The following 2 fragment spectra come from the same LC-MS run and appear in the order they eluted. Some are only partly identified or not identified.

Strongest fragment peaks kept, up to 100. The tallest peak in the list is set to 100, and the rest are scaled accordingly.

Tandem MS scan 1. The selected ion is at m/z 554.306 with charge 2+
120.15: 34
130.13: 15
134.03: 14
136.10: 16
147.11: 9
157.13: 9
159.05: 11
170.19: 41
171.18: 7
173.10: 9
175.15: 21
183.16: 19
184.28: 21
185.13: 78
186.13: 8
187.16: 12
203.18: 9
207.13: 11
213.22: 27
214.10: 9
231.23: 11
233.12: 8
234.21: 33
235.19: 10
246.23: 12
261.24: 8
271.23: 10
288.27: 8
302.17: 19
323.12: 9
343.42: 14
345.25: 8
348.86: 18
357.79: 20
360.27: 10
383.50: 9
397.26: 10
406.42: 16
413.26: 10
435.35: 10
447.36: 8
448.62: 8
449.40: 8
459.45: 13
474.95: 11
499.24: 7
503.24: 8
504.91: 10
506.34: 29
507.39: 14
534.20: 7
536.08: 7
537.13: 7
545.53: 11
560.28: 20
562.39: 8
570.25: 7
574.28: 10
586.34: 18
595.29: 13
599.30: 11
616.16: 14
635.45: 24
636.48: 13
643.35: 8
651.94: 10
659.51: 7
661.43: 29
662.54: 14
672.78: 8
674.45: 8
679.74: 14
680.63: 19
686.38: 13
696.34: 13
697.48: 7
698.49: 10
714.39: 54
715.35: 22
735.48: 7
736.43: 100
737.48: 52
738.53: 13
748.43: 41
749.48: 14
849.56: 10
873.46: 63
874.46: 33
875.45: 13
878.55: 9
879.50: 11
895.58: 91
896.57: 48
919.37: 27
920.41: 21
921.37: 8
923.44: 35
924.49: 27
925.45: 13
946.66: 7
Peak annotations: {"120.15": "immonium F", "130.13": "y1-NH3+", "147.11": "y1+", "185.13": "a2+", "213.22": "b2+", "261.24": "y2+", "360.27": "b3+", "447.36": "y4+", "504.91": "y9++", "545.53": "p-H2O++", "560.28": "y5+", "643.35": "b6-H2O+", "661.43": "b6+", "662.54": "b6+ 13C", "714.39": "b7-H2O+", "715.35": "b7-H2O+ 13C", "748.43": "y7+", "749.48": "y7+ 13C", "895.58": "y8+", "896.57": "y8+ 13C"}
Rank 1: VLFTSLADNK
Confidence: 75%
Competing matches: none

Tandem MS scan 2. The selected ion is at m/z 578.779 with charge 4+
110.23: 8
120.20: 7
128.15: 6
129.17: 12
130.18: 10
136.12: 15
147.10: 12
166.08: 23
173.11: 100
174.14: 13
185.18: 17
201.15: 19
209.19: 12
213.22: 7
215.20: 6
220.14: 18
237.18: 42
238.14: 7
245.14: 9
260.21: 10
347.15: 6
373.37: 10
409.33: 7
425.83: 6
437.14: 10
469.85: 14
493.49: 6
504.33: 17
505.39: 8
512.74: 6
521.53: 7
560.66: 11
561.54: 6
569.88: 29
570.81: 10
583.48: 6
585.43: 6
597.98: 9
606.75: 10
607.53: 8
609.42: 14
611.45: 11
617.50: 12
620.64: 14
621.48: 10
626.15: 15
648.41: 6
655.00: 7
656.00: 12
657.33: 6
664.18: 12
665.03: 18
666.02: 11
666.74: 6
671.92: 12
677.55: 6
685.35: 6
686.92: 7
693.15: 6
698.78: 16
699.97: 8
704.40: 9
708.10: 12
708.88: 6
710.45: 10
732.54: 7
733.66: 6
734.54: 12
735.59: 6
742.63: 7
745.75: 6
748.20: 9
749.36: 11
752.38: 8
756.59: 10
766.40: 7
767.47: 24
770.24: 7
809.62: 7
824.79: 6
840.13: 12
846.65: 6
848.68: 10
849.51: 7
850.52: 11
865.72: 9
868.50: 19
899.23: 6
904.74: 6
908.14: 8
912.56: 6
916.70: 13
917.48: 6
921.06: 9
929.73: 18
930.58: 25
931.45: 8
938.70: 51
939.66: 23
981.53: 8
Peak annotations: none
Rank 1: unassigned

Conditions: Sampled organism(s): Homo sapiens. The sample: strain: HEK-293T/17; material: cells, whole-cell extract; extract: streptavidin affinity purification, on-bead tryptic digest. Digestion: trypsin. Precursors were fragmented using HCD; instrument: Orbitrap Fusion. MS2 resolution: low (0.5 m/z tolerance).